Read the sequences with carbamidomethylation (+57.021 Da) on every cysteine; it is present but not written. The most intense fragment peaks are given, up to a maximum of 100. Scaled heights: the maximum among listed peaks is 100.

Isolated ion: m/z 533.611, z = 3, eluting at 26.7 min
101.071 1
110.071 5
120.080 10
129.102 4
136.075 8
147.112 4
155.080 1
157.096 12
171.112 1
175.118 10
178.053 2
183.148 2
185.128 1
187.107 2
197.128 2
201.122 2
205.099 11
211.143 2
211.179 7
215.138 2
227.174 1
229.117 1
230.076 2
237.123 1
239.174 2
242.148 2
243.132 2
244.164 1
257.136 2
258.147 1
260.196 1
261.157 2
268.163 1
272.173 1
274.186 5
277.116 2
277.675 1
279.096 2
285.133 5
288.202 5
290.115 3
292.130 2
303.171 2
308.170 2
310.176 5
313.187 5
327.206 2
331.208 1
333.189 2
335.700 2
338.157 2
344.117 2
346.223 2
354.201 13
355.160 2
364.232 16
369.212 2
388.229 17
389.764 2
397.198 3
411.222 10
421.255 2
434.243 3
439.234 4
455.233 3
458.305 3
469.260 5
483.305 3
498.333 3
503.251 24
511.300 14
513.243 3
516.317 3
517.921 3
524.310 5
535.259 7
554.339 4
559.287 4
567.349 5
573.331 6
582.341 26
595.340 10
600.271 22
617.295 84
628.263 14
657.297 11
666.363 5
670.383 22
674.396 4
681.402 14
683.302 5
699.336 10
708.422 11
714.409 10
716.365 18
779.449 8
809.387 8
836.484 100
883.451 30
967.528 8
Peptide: LLHFAVSDVNDNVR 99%
Modifications: none
Monoisotopic mass: 1597.8213 Da
Share of listed intensity explained: 40%
Bonds covered: 11 of 13
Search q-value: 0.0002
Order taken from the database: S7-D8
Annotation:
Imm-H 110.071
Imm-F 120.080
internal AV 171.112
y1 175.118
internal VS 187.107
b2 227.174
internal ND 230.076
y2 274.186
internal HF 285.133
internal NDN 344.117
b3-H2O 346.223
b3 364.232
y3 388.229
a4 483.305
y4 503.251
b4 511.300
a5 554.339
b5 582.341
y5-NH3 600.271
y5 617.295
b6 681.402
y6-NH3 699.336
y6 716.365

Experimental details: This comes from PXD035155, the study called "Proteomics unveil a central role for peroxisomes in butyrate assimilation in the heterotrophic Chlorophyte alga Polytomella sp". Species: Polytomella sp. SAG 198.80. Recorded for this sample: strain: SAG 198.80; material: cells; medium: HAP medium with acetate (1 gC/L); time: exponential growth phase. Protein cleavage by trypsin. MS instrument: Q Exactive HF.